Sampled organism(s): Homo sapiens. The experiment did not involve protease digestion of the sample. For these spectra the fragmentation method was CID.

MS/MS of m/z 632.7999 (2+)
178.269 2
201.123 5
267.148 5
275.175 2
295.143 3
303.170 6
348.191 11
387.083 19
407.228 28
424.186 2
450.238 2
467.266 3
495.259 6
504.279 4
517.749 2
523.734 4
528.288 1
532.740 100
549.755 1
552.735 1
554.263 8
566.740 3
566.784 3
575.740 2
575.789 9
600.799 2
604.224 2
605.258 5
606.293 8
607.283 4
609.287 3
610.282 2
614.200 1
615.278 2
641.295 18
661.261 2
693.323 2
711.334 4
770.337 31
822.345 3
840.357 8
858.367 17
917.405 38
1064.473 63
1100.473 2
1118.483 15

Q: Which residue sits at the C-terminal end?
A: K, lysine.

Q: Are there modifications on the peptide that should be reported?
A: Yes, this peptide carries oxidation on M7.

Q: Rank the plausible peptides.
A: SIFFESM[Oxidation]PYK, probability 99%

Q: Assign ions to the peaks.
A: 201.123 b2, 267.148 internal FF-CO, 295.143 internal FF, 348.191 b3, 407.228 y3, 424.186 internal FFE, 467.266 a4, 495.259 b4, 523.734 y8-H2O++, 532.740 y8++, 554.263 y4, 600.799 precursor-CH4SO++, 606.293 b5-H2O, 641.295 y5, 693.323 b6-H2O, 711.334 b6, 770.337 y6, 840.357 b7-H2O, 858.367 b7, 917.405 y7, 1064.473 y8, 1100.473 b9-H2O, 1118.483 b9

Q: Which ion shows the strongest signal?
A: The peak at m/z 532.740 belongs to y8++, i.e. the last 8 residues (FFESMPYK), charge 2+.

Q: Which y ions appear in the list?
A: y3, y4, y5, y6, y7 and y8.

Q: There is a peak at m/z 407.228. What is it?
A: The signal at m/z 407.228 corresponds to y3, namely the last 3 residues (PYK), charge 1+.